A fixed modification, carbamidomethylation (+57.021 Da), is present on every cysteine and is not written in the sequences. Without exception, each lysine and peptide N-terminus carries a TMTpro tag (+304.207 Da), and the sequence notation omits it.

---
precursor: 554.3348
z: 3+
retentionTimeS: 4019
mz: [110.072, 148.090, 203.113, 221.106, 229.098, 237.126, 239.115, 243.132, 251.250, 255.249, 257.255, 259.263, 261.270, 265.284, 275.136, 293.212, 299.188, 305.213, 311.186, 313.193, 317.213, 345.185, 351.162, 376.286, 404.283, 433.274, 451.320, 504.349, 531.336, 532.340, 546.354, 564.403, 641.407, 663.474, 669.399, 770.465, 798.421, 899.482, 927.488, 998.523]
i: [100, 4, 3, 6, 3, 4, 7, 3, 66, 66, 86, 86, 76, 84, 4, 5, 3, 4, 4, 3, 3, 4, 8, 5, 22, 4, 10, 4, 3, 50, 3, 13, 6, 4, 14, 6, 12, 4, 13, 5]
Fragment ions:
- 110.072: immonium H
- 305.213: intact tag
- 376.286: a1
- 404.283: b1
- 451.320: y1
- 504.349: a2
- 532.340: b2
- 564.403: y2
- 641.407: a3
- 663.474: y3
- 669.399: b3
- 927.488: b5
- 998.523: b6
Proposed peptide: VQHEEAVIK - 0.99
Mods: only the fixed ones; Formula: C62[13C]14H127N15[15N]4O21; Theoretical neutral mass: 1659.9805 Da; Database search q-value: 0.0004; Measured neutral mass: 1659.983 Da; Stretches of unproven order: none

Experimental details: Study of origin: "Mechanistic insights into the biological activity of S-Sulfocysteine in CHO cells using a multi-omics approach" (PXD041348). The sample material stems from Cricetulus griseus. Conditions of this sample: run type: fraction series; strain: CHO-K1 GS; material: cells; extract: tryptic peptides, high pH reversed-phase fraction; fraction: fraction 2. The proteins had been digested by trypsin. Instrument for these spectra: timsTOF Pro.